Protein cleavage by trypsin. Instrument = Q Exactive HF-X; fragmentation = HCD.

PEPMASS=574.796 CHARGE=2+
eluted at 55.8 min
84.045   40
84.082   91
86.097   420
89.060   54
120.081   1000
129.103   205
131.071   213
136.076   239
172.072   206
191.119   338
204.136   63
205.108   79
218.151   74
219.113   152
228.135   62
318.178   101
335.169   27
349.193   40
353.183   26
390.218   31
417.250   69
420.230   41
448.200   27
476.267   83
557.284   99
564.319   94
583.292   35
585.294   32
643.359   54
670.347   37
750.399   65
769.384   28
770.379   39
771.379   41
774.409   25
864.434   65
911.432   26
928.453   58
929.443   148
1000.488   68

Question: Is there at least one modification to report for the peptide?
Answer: No reportable modification.

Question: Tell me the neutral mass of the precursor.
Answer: (m/z − 1.00728) × 2 = 1147.577 Da.

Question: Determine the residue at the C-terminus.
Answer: Lysine, written K.

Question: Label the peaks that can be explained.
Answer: 204.136 = y2 +GK, 318.178 = y3 +N, 417.250 = y4 +V, 564.319 = y5 +F, 750.399 = y6 +W, 864.434 = y7 +N, 172.072 = b2 +GN, 129.103 = y1-18, 928.453 = b8-17, 228.135 = internal NI, 448.200 = internal NWF, 84.082 = immonium K-17, 86.097 = immonium L/I, 120.081 = immonium F

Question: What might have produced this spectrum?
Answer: GNINWFVNGK [almost certain]

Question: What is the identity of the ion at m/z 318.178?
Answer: At m/z 318.178 the ion is y3, which denotes the last 3 residues (NGK), charge 1+.

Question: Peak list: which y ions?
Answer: y2, y3, y4, y5, y6 and y7.

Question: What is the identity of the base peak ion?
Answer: m/z 120.081: immonium F, the immonium ion of phenylalanine.

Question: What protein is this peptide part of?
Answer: acetate--CoA ligase (PF3D7_0627800, C6KTB4), residues 99 to 108.